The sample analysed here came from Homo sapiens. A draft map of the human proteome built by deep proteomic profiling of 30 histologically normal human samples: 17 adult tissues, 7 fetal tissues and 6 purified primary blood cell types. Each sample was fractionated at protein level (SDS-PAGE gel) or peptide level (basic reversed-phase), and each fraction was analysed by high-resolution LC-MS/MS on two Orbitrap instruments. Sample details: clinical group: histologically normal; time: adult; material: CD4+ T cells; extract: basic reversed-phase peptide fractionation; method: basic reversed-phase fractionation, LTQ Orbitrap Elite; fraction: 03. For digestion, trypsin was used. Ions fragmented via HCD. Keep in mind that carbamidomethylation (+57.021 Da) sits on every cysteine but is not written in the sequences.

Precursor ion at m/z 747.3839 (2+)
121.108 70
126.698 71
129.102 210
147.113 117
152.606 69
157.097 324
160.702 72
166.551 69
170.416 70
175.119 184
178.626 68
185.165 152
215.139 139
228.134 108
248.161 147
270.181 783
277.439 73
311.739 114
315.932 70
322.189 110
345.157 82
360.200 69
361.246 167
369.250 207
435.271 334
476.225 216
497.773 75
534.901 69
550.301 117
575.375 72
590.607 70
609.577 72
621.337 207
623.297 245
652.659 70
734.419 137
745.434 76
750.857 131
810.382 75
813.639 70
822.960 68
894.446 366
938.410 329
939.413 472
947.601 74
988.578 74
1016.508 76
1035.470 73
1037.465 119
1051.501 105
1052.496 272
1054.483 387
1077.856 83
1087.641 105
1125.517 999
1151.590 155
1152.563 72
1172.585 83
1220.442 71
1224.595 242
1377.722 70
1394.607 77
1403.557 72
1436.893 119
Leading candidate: [Carbamyl]-LLVACCLADIFR (confidence 99%)
Mods: carbamylation on the N-terminus
Molecular formula: C65H108N18O18S2
Calculated mass: 1492.7530 Da
Intensity explained: 48%
Measured neutral mass: 1492.753 Da
Fragment ions: a1 = 129.10; b1 = 157.10; y1 = 175.12; b2 = 270.18; y2 = 322.19; internal CLA = 345.16; b3 = 369.25; y3 = 435.27; y4 = 550.30; y5 = 621.34; y6 = 734.42; y7 = 894.45; y8-17 = 1037.47; y8 = 1054.48; y9 = 1125.52; b10 = 1172.59; y10 = 1224.60